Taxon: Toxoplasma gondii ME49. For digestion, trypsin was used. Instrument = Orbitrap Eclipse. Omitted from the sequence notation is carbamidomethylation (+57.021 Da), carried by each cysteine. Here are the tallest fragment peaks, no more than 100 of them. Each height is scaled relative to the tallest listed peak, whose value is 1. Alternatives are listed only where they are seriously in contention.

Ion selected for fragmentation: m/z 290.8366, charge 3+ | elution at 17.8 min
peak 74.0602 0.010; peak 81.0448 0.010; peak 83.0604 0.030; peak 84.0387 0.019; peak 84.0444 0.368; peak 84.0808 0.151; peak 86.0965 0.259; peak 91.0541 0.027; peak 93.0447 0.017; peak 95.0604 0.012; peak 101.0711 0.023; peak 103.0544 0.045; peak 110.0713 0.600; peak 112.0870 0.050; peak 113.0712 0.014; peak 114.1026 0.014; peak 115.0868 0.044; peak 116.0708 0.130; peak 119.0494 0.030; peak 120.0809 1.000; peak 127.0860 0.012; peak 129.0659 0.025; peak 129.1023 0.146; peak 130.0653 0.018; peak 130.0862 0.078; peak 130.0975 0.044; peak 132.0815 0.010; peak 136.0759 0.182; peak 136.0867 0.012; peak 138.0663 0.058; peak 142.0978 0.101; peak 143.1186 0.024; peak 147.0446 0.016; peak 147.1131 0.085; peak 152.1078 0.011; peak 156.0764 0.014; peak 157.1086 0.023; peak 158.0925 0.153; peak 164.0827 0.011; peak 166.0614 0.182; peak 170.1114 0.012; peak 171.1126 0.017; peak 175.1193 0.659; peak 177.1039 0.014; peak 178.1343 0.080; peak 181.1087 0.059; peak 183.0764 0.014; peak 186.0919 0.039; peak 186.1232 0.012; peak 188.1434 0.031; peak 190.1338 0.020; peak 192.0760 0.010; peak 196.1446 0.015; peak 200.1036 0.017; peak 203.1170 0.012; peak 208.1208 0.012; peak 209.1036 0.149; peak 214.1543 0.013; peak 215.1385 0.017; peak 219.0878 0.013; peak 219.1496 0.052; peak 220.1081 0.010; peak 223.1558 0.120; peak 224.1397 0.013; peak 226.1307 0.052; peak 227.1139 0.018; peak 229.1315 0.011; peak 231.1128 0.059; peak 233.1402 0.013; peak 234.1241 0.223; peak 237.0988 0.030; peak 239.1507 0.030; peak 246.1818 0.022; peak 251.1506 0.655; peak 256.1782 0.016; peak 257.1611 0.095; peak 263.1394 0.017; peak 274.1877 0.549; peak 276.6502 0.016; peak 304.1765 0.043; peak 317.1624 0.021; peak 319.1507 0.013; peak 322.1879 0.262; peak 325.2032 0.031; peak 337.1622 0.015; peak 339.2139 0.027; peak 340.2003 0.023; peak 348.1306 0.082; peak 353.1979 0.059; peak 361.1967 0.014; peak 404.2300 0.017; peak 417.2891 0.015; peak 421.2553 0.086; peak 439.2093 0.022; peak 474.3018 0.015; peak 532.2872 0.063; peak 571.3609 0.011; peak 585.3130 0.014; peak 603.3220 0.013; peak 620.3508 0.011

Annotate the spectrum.
* 175.1193 = y1 +R
* 274.1877 = y2 +V
* 421.2553 = y3 +F
* 620.3508 = y5 +AQ
* 251.1506 = b2 +LH
* 322.1879 = b3 +A
* 157.1086 = y1-18
* 158.0925 = y1-17
* 256.1782 = y2-18
* 257.1611 = y2-17
* 404.2300 = y3-17
* 532.2872 = y4-17
* 603.3220 = y5-17
* 233.1402 = b2-18
* 304.1765 = b3-18
* 223.1558 = a2
* 181.1087 = internal HA-28
* 200.1036 = internal AQ
* 209.1036 = internal HA
* 337.1622 = internal HAQ
* 84.0444 = imm. Q-17
* 86.0965 = imm. L/I
* 101.0711 = imm. Q
* 110.0713 = imm. H
* 112.0870 = imm. R-17
* 120.0809 = imm. F

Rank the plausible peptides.
1. LHAQFVR	98%

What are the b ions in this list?
b2 and b3.

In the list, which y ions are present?
y1, y2, y3 and y5.

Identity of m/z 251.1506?
For m/z 251.1506, the assignment is b2: the first 2 residues (LH), charge 1+.